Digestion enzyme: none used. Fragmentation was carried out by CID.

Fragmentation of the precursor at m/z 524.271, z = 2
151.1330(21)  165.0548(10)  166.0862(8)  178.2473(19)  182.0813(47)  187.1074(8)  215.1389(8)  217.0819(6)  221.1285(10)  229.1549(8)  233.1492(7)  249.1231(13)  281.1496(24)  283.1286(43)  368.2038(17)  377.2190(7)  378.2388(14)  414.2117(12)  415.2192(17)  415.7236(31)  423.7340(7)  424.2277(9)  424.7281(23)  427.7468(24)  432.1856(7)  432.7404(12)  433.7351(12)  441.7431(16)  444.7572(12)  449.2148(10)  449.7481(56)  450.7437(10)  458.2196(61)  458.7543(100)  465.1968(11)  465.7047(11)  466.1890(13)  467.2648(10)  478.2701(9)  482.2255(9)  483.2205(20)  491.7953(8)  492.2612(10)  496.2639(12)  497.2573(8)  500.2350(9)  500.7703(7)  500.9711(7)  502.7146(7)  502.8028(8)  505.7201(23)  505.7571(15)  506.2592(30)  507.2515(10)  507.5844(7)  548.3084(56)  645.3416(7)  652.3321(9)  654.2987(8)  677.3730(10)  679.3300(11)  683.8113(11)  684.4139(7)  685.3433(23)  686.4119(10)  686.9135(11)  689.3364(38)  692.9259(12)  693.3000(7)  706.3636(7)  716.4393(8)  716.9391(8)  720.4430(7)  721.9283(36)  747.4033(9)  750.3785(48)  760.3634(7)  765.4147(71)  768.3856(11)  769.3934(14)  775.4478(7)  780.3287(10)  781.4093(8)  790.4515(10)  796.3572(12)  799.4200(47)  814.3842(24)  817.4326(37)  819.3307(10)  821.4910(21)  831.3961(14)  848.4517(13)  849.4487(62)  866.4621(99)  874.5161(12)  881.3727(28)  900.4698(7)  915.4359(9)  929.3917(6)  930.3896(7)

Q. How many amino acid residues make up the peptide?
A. Length: 9 residues.

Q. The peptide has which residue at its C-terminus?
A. Tyrosine, Y.

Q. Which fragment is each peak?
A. 182.08 y1, 283.13 y2, 497.26 y4, 799.42 y7, 900.47 y8, 249.12 b2, 377.22 b3, 652.33 b6, 765.41 b7, 866.46 b8, 433.74 b8²⁺, 781.41 y7-H2O, 747.40 b7-H2O, 848.45 b8-H2O, 424.73 b8-H2O²⁺, 221.13 a2

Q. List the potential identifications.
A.
  FTKSSTLTY, 99%
Further peaks fit a co-eluting peptide: ARTSVFLVR [z=2] - 720.44 y6, 775.45 b7, 821.49 y7, 874.52 b8